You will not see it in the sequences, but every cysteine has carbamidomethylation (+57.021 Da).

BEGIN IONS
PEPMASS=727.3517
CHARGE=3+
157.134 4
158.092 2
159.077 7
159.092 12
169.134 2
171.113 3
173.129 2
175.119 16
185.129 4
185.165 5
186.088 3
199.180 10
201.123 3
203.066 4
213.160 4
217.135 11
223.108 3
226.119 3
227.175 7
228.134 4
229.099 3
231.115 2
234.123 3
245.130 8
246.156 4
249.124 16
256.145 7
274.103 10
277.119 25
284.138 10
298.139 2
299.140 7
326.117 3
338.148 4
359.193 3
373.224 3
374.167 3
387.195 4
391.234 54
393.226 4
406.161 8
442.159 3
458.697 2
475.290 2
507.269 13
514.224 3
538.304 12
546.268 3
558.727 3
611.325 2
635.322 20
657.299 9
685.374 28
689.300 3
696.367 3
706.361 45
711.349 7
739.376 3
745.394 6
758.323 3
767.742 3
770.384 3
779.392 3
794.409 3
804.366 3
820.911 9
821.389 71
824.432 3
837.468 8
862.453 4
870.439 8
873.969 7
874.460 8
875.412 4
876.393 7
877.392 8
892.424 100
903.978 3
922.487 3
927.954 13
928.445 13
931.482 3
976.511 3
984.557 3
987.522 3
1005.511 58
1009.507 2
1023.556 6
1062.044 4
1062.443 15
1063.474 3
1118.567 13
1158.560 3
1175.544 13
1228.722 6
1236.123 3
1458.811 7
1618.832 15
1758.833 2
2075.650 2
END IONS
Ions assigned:
| m/z | ion |
|---|---|
| 157.13 | int LA-CO |
| 158.09 | y1-NH3 |
| 159.08 | int TG |
| 159.09 | immonium W |
| 175.12 | y1 |
| 185.13 | int LA |
| 186.09 | int GQ |
| 199.18 | int IL-CO |
| 227.18 | int IL |
| 246.16 | y2 |
| 249.12 | a2 |
| 256.15 | int PW-CO |
| 277.12 | b2 |
| 284.14 | int PW |
| 374.17 | int STGQ |
| 393.23 | y3 |
| 406.16 | b3 |
| 507.27 | y4 |
| 635.32 | y5 |
| 657.30 | int PWSTGQ |
| 689.30 | b5 |
| 706.36 | y6 |
| 758.32 | b6-H2O |
| 804.37 | y7-NH3 |
| 821.39 | y7 |
| 875.41 | y8-NH3 |
| 892.42 | y8 |
| 1005.51 | y9 |
| 1062.44 | b9 |
| 1175.54 | b10 |
Interpretation: FEEPWSTGQILADAQNFAR (99%)
Chemical formula: C98H142N26O31
Error: -0.1 ppm
Matched intensity: 55%
Cleavages seen: 13 of 18
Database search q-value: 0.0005
Protein: Cytosol aminopeptidase (NEMVEDRAFT_v1g247890, A7SX56)
Position in protein: 197-215
Organism: Nematostella vectensis
Observed mass: 2179.033 Da

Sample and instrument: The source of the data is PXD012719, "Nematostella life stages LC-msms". The sample was obtained from Nematostella vectensis. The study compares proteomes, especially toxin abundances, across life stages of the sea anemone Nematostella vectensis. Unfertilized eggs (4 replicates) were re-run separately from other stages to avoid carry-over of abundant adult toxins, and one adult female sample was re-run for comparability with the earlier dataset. Enzymatic digestion was performed using trypsin. Spectra from Q Exactive. Fragment peaks have been charge-reduced to 1+ wherever their charge could be determined.